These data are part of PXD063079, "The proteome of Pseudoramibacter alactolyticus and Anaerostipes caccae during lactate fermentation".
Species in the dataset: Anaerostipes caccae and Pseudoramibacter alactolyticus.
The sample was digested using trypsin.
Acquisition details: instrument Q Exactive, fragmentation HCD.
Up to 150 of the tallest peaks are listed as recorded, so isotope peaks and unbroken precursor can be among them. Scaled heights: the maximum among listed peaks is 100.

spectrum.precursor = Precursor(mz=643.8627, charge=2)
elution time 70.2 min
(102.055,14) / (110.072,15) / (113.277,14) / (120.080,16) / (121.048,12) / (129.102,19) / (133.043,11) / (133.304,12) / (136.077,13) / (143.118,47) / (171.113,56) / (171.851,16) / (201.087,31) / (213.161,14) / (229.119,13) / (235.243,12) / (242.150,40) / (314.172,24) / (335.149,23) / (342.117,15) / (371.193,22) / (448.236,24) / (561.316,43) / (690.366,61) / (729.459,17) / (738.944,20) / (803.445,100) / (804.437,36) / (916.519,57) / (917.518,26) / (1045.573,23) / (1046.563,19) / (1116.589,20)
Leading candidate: GLAEILEILC[+57.0215]R (confidence 0.99)
Chemical formula: C56H99N15O17S | Monoisotopic mass: 1285.7064 Da | Explained intensity: 68% | Cleavages seen: 8 of 10 | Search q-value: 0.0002 | From protein: Pyridinium-3,5-bisthiocarboxylic acid mononucleotide nickel insertion protein (larC, B0MEE6) | Location: 102-112 | Species: Anaerostipes caccae | Residues the ladder does not order: G1-L2, C10-R11
Annotated peaks: 803.445 y6; 690.366 y5; 916.519 y7; 171.113 b2; 143.118 a2; 561.316 y4; 242.150 b3; 201.087 int(AE); 917.518 y7 isotope; 314.172 int(LAE); 448.236 y3; 335.149 y2; 1045.573 y8; 371.193 b4; 102.055 imm(E); 133.043 imm(C(cam))